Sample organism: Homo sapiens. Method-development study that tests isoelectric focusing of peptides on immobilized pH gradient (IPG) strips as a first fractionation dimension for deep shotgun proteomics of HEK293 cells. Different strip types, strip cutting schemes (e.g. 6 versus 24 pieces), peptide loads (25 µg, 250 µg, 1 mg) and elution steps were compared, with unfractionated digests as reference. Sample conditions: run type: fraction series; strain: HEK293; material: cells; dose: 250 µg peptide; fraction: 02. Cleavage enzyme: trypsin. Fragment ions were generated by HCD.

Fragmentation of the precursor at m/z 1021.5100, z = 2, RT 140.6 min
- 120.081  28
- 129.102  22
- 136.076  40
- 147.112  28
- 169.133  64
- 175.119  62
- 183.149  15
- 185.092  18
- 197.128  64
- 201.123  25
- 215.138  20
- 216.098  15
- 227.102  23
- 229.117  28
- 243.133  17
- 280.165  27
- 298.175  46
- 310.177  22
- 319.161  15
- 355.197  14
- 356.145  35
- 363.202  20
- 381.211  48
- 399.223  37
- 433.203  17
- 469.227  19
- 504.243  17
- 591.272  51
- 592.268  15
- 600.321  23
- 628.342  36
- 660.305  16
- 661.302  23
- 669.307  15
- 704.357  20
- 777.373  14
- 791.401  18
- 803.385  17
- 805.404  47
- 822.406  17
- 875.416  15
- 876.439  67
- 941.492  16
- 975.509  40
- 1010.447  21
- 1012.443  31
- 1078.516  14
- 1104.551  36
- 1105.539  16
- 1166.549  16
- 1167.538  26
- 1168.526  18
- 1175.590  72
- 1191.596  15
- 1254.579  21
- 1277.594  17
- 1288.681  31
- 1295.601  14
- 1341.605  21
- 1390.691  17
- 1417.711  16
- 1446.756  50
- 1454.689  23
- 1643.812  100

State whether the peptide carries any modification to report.
Yes, the peptide bears deamidation on Q10.

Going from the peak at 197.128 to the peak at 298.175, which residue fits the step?
Peak-to-peak difference 101.047; matches threonine (T), residue mass 101.048.

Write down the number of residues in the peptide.
The peptide is 20 residues long.

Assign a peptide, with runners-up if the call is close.
PVTTPEEIAQ[Deamidated]VATISANGDK (almost certain)

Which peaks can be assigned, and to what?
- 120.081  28 ?
- 129.102  22 y(1)-18
- 136.076  40 ?
- 147.112  28 y(1)
- 169.133  64 a(2)
- 175.119  62 ?
- 183.149  15 ?
- 185.092  18 ?
- 197.128  64 b(2)
- 201.123  25 internal-VT
- 215.138  20 internal-TI
- 216.098  15 ?
- 227.102  23 internal-PE
- 229.117  28 internal-Q[Deamidated]V
- 243.133  17 internal-EI
- 280.165  27 b(3)-18
- 298.175  46 b(3)
- 310.177  22 ?
- 319.161  15 y(3)
- 355.197  14 ?
- 356.145  35 internal-PEE
- 363.202  20 ?
- 381.211  48 b(4)-18
- 399.223  37 b(4)
- 433.203  17 y(4)
- 469.227  19 internal-PEEI
- 504.243  17 y(5)
- 591.272  51 y(6)
- 592.268  15 ?
- 600.321  23 ?
- 628.342  36 ?
- 660.305  16 ?
- 661.302  23 ?
- 669.307  15 internal-PEEIAQ[Deamidated]
- 704.357  20 y(7)
- 777.373  14 ?
- 791.401  18 ?
- 803.385  17 ?
- 805.404  47 y(8)
- 822.406  17 y(16)(2+)
- 875.416  15 ?
- 876.439  67 y(9)
- 941.492  16 ?
- 975.509  40 y(10)
- 1010.447  21 ?
- 1012.443  31 ?
- 1078.516  14 ?
- 1104.551  36 y(11)
- 1105.539  16 ?
- 1166.549  16 ?
- 1167.538  26 ?
- 1168.526  18 ?
- 1175.590  72 y(12)
- 1191.596  15 ?
- 1254.579  21 ?
- 1277.594  17 ?
- 1288.681  31 y(13)
- 1295.601  14 ?
- 1341.605  21 ?
- 1390.691  17 ?
- 1417.711  16 y(14)
- 1446.756  50 ?
- 1454.689  23 ?
- 1643.812  100 y(16)

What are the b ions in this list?
b2, b3 and b4.

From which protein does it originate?
60 kDa heat shock protein, mitochondrial (HSPD1, P10809), residues 161 to 180.

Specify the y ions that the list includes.
y1, y3, y4, y5, y6, y7, y8, y9, y10, y11, y12, y13, y14 and y16.